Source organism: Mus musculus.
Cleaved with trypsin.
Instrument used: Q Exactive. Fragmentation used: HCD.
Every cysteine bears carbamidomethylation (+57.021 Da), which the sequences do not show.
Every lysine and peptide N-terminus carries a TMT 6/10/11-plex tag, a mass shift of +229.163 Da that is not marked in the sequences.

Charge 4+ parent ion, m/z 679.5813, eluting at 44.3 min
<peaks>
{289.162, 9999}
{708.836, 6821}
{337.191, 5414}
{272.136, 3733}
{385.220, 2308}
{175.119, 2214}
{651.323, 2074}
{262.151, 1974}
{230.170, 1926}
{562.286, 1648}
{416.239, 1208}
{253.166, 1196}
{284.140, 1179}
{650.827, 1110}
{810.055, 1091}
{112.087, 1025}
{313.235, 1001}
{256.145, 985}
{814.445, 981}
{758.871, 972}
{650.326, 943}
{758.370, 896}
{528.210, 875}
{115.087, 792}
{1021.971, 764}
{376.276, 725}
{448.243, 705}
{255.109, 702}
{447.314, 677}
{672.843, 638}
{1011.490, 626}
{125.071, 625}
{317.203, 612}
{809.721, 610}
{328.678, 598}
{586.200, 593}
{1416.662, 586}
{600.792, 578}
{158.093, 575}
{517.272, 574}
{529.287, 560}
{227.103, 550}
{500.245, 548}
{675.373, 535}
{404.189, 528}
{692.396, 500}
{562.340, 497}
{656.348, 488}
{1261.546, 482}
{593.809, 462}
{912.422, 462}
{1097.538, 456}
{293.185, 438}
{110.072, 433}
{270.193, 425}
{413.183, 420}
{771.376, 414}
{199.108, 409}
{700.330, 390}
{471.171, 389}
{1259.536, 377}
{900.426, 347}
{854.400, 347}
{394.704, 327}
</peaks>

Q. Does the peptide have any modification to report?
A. No, none.

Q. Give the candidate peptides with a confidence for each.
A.
1. SMNLRPEEDDVPWEDLRDNR: 99%

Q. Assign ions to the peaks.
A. {"y1": 175.119, "y2": 289.162, "y3": 404.189, "y5(2+)": 337.191, "y6(2+)": 394.704, "y9(2+)": 600.792, "y10(2+)": 650.326, "b1": 317.203, "b2": 448.243, "b3": 562.286, "b4": 675.373, "b5(2+)": 416.239, "b7(2+)": 529.287, "b8(2+)": 593.809, "b9(2+)": 651.323, "b10": 1416.662, "b10(2+)": 708.836, "b11(2+)": 758.370, "b15(2+)": 1021.971, "b17(3+)": 771.376, "b18(3+)": 809.721, "y1-NH3": 158.093, "y2-NH3": 272.136, "y5-NH3": 656.348, "y5-NH3(2+)": 328.678, "y7-NH3": 900.426, "b5-NH3": 814.445, "PE-CO internal": 199.108, "PE internal": 227.103, "PW-CO internal": 256.145, "LR internal": 270.193, "PW internal": 284.140, "DLR internal": 385.220, "PWE internal": 413.183, "PEED internal": 471.171, "DLRD internal": 500.245, "PWED internal": 528.210, "PEEDD internal": 586.200, "imm R-NH3": 112.087, "tag ion": 230.170, "y10(2+) iso1": 650.827, "b11(2+) iso1": 758.871, "b18(3+) iso1": 810.055}

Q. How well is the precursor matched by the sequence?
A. We calculate m/z 679.5803, so the error is +1.5 ppm.